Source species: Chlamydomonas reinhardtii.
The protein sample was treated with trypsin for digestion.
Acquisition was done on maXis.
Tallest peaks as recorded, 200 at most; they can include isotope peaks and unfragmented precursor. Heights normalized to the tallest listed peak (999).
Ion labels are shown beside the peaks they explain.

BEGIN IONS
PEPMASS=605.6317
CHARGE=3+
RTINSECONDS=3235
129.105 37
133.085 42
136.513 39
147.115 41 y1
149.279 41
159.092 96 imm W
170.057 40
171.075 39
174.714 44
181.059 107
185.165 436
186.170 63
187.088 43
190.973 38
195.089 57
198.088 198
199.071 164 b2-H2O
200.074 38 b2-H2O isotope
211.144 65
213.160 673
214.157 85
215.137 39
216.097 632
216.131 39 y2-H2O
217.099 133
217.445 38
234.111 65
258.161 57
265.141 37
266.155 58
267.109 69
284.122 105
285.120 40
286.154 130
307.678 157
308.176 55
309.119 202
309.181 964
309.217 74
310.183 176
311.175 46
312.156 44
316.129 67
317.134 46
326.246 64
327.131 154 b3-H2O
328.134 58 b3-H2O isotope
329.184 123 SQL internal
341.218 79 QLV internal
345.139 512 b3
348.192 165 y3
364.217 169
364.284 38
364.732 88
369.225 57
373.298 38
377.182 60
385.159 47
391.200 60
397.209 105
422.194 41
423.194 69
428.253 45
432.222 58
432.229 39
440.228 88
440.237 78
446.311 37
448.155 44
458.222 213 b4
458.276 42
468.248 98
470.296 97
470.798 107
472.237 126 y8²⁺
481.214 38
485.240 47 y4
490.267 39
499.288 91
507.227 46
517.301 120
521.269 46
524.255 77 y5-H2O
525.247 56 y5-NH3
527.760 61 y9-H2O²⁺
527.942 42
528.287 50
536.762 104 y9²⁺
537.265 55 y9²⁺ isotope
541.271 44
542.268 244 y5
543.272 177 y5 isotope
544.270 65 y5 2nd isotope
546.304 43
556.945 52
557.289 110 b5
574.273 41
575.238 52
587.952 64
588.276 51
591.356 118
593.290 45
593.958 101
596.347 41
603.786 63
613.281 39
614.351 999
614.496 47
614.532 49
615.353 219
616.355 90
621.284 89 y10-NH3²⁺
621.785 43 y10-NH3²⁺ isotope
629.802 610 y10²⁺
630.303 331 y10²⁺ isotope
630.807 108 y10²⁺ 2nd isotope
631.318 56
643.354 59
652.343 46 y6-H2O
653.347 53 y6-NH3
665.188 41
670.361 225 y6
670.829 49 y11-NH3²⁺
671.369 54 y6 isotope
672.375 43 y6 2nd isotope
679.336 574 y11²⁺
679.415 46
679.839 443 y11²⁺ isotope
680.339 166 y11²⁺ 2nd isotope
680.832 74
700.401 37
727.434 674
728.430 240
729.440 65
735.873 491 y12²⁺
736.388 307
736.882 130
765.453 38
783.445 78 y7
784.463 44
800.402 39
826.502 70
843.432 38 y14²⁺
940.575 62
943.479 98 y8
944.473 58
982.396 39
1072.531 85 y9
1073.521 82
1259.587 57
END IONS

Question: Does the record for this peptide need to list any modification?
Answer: Reportable modification: yes; acetylation on the N-terminus and carbamidomethylation on C8.

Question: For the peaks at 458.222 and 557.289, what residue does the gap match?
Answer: The distance between the peaks is 99.067, which fits the residue mass of valine (V), 99.068.

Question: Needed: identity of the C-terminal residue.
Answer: Lysine (K)

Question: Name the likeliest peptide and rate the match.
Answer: [+42.0106]-SSQLVWEC[+57.0215]IKGHNSK
Estimated confidence: confident